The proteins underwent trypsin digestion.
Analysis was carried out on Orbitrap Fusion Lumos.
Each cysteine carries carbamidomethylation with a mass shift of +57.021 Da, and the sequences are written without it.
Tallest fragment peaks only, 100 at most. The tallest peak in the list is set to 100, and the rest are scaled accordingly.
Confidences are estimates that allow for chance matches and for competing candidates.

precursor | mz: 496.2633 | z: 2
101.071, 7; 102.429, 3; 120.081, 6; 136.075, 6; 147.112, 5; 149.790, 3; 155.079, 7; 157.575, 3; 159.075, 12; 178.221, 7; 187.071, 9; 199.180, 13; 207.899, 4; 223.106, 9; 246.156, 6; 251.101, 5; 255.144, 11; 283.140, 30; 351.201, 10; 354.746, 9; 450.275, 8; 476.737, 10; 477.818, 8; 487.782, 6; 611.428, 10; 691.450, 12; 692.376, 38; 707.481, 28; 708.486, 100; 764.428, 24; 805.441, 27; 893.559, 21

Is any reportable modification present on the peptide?
None.

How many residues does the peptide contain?
Residues: 9.

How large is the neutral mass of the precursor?
Taking the proton mass 1.00728 off the m/z and then multiplying by 2 gives 990.512 Da.

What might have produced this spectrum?
DALNQVGFK
Certainty: 98%

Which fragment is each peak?
101.07 Q immonium | 120.08 F immonium | 147.11 y1 | 159.08 a2 | 187.07 b2 | 351.20 y3 | 450.28 y4 | 692.38 y6 | 805.44 y7